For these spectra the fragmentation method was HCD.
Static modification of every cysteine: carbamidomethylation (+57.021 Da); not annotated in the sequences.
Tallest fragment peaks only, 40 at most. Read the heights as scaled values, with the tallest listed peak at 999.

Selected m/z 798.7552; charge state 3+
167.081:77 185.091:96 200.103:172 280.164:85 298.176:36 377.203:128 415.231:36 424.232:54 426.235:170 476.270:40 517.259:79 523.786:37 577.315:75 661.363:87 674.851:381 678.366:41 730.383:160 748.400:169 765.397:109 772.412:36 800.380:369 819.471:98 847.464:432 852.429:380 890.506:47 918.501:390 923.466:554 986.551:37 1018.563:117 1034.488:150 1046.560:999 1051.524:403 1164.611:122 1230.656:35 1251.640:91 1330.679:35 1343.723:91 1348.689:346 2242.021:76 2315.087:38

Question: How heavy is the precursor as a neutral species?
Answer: That works out to 2393.244 Da: (m/z − 1.00728) × 3.

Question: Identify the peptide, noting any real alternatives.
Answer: LRVYESVAQPSIQASSTTVTEK
Probability correct: 99%

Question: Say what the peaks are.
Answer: 1046.560 -> b9, 923.466 -> y9, 847.464 -> b7, 1051.524 -> y10, 918.501 -> b8, 674.851 -> y13(2+), 852.429 -> y8, 1348.689 -> y13, 200.103 -> internal-AQ, 426.235 -> internal-QPSI, 748.400 -> b6, 730.383 -> b6-H2O, 1034.488 -> y10-NH3, 377.203 -> y3, 1164.611 -> y11, 1018.563 -> a9, 765.397 -> y7, 819.471 -> a7, 185.091 -> internal-PS, 1251.640 -> y12, 1343.723 -> b12, 661.363 -> b5, 280.164 -> internal-PSI-H2O, 517.259 -> y10-H2O(2+), 167.081 -> internal-PS-H2O, 577.315 -> y5, 424.232 -> b7(2+), 890.506 -> a8, 678.366 -> y6, 476.270 -> y4, 523.786 -> b9(2+), 298.176 -> internal-PSI, 415.231 -> b7-H2O(2+), 1330.679 -> y13-H2O, 1230.656 -> b11

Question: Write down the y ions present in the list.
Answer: y3, y4, y5, y6, y7, y8, y9, y10, y11, y12 and y13.